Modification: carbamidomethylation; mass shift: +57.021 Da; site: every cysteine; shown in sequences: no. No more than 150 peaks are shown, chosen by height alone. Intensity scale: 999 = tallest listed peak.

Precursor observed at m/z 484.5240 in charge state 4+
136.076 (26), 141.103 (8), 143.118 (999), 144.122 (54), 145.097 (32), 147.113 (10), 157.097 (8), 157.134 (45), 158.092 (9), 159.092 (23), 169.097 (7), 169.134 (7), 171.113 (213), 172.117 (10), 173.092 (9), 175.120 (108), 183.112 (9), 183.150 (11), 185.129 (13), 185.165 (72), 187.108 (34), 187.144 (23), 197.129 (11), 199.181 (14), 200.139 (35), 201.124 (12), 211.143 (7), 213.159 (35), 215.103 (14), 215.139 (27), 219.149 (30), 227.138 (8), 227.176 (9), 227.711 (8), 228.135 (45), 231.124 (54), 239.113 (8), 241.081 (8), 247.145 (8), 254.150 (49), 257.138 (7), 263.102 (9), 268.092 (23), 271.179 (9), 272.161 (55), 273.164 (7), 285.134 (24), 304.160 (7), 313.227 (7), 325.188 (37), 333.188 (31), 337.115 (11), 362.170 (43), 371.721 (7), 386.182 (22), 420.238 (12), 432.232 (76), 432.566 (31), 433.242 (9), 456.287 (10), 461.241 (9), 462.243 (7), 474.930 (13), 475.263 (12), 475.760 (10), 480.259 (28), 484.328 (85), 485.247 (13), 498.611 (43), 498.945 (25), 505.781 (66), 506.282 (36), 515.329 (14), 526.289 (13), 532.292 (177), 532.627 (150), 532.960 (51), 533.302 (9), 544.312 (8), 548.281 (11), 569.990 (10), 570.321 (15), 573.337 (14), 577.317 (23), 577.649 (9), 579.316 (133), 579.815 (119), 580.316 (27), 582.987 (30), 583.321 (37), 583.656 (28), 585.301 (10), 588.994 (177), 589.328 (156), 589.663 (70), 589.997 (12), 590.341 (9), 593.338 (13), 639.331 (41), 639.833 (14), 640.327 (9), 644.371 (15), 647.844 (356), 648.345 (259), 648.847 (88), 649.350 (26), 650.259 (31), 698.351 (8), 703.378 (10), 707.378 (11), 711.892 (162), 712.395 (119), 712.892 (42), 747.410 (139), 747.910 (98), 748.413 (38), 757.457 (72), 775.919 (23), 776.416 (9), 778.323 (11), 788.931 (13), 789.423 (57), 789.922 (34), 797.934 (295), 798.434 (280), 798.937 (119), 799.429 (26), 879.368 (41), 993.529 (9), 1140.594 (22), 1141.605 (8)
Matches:
  GLGITAKHFFRNLFGTR (high)
Theoretical neutral mass: 1934.0639 Da; Intensity explained: 81%; Protein's organism: Myxococcus xanthus; Observed mass: 1934.067 Da; Order not shown by the fragments: G1-L2, F10-R11, G15-T16
Labelled peaks:
143.118: a2+
144.122: a2+ isotope
145.097: int. TA-CO
158.092: y1-NH3+
171.113: b2+
172.117: b2+ isotope
173.092: int. TA
175.120: y1+
187.144: int. IT-CO
197.129: int. IT-H2O
200.139: a3+
215.139: int. IT
228.135: b3+
254.150: int. GIT-H2O
257.138: int. HF-CO
272.161: int. GIT
273.164: int. GIT isotope
285.134: int. HF
333.188: y3+
432.232: y10+++
432.566: y10+++ isotope
462.243: y4-H2O+
474.930: y11+++
475.263: y11+++ isotope
480.259: y4+
498.611: y12+++
498.945: y12+++ isotope
505.781: y8++
506.282: y8++ isotope
532.292: y13+++
532.627: y13+++ isotope
532.960: y13+++ 2nd isotope
569.990: y14+++
570.321: y14+++ isotope
579.316: y9++
579.815: y9++ isotope
580.316: y9++ 2nd isotope
588.994: y15+++
589.328: y15+++ isotope
589.663: y15+++ 2nd isotope
589.997: y15+++ 3rd isotope
593.338: y5+
639.331: y10-NH3++
639.833: y10-NH3++ isotope
647.844: y10++
648.345: y10++ isotope
648.847: y10++ 2nd isotope
649.350: y10++ 3rd isotope
703.378: y11-NH3++
707.378: y6+
711.892: y11++
712.395: y11++ isotope
712.892: y11++ 2nd isotope
747.410: y12++
747.910: y12++ isotope
748.413: y12++ 2nd isotope
788.931: y13-H2O++
789.423: y13-NH3++
789.922: y13-NH3++ isotope
797.934: y13++
798.434: y13++ isotope
798.937: y13++ 2nd isotope
993.529: y8-NH3+
1140.594: y9-NH3+
1141.605: y9-NH3+ isotope

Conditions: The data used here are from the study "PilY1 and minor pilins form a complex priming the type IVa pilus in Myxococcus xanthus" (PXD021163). Species sampled: Myxococcus xanthus DK 1622. Protein cleavage by trypsin. These spectra were measured on Q Exactive.